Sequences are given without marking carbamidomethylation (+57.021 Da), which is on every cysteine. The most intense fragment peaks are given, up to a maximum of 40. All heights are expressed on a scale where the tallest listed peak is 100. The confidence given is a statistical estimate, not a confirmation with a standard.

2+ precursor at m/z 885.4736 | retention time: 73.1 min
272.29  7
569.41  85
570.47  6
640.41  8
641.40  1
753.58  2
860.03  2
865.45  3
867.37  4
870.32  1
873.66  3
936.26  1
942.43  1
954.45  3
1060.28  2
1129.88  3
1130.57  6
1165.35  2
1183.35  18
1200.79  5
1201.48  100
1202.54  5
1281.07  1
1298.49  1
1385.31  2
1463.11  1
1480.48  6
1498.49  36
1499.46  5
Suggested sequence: SSASAAEVISNLAPSIPR
Confidence: probable, 90%
Competing matches: none
PTMs: none
Bonds covered: 6 of 17
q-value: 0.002
Protein: Major ampullate spidroin 3B variant 1 (MaSp3B1, A0A8X6QY90)
Position in protein: 1066-1083
Neutral mass: 1768.933 Da
Peptide ends: one end was not made by the enzyme
Order not shown by the fragments: S1-I9, N11-L12, S15-I16, P17-R18
Fragment matches: 272.29 is y2 | 569.41 is y5 | 570.47 is y5 isotope | 640.41 is y6 | 641.40 is y6 isotope | 867.37 is y8 | 954.45 is y9 | 1130.57 is b12 | 1183.35 is b13-H2O | 1201.48 is b13 | 1202.54 is b13 isotope | 1298.49 is b14 | 1480.48 is b16-H2O | 1498.49 is b16 | 1499.46 is b16 isotope

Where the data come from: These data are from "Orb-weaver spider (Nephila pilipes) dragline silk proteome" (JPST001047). The specimen is from Nephila pilipes. The sample: material: dragline silk. The digestion used trypsin. Run on LTQ Orbitrap. Fragments were measured at unit resolution, so match them within 0.5 m/z.